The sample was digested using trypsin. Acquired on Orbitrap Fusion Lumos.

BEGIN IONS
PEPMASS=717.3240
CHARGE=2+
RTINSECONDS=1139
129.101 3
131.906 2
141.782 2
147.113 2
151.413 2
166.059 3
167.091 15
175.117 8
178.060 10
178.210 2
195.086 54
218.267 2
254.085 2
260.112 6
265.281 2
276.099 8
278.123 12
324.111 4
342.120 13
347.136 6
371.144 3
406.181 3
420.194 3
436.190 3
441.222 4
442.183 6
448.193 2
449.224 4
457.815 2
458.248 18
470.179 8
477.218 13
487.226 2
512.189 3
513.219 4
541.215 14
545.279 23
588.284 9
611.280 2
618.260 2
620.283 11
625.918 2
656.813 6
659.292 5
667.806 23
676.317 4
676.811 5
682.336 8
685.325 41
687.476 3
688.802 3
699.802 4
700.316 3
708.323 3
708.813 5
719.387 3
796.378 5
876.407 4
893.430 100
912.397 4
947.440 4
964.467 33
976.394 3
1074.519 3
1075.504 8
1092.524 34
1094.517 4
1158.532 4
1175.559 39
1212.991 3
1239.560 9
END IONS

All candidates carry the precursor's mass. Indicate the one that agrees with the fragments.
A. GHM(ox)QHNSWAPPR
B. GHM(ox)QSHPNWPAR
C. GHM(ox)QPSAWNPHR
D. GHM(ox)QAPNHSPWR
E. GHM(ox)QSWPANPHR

D - GHM(ox)QAPNHSPWR.

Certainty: 99%
Ion assignments:
- y1 +R, 175.117
- y3 +PW, 458.248
- y4 +S, 545.279
- y5 +H, 682.336
- y6 +N, 796.378
- y7 +P, 893.430
- y8 +A, 964.467
- y9 +Q, 1092.524
- y10 +M(ox), 1239.560
- y10++, 620.283
- b2 +GH, 195.086
- b3 +M(ox), 342.120
- b4 +Q, 470.179
- b5 +A, 541.215
- b9, 976.394
- y3-NH3, 441.222
- y7-NH3, 876.407
- y8-NH3, 947.440
- y9-H2O, 1074.519
- y9-NH3, 1075.504
- y10-CH4SO, 1175.559
- y10-CH4SO++, 588.284
- y10-H2O++, 611.280
- b3-CH4SO, 278.123
- b3-H2O, 324.111
- b4-CH4SO, 406.181
- b5-CH4SO, 477.218
- b9-CH4SO, 912.397
- a2, 167.091
- a4, 442.183
- a5, 513.219
- parent-CH4SO++, 685.325
- parent-H2O++, 708.323
- parent-NH3++, 708.813
- M(ox)Q internal, 276.099
- M(ox)QA internal, 347.136
- APNH internal, 420.194
- PNHS internal, 436.190